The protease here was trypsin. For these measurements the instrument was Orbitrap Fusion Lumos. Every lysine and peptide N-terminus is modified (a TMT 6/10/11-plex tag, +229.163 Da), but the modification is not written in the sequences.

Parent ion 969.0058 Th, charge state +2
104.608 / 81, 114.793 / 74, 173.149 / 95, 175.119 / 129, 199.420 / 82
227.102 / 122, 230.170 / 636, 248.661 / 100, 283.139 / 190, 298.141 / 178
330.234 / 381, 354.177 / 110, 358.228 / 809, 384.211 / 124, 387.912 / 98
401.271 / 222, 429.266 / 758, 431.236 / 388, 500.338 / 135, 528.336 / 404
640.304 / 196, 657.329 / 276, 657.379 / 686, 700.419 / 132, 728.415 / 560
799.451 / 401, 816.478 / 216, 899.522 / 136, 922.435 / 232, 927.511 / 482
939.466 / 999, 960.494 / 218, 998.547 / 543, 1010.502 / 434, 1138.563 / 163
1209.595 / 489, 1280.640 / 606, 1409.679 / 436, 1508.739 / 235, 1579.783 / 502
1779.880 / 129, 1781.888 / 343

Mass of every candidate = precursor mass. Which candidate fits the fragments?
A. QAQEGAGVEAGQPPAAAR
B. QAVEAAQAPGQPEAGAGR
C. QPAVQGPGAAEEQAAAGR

B, namely QAVEAAQAPGQPEAGAGR.

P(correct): 0.99
Peak identities:
y1 175.119
PE internal 227.102
intact tag 230.170
PGQ internal 283.139
PEA internal 298.141
a1 330.234
QAPG internal 354.177
b1 358.228
a2 401.271
b2 429.266
y5 431.236
a3 500.338
b3 528.336
y7-NH3 640.304
y7 657.329
b4 657.379
a5 700.419
b5 728.415
b6 799.451
y10-NH3 922.435
b7 927.511
y10 939.466
precursor-NH3(2+) 960.494
b8 998.547
y11 1010.502
y12 1138.563
y13 1209.595
y14 1280.640
y15 1409.679
y16 1508.739
y17 1579.783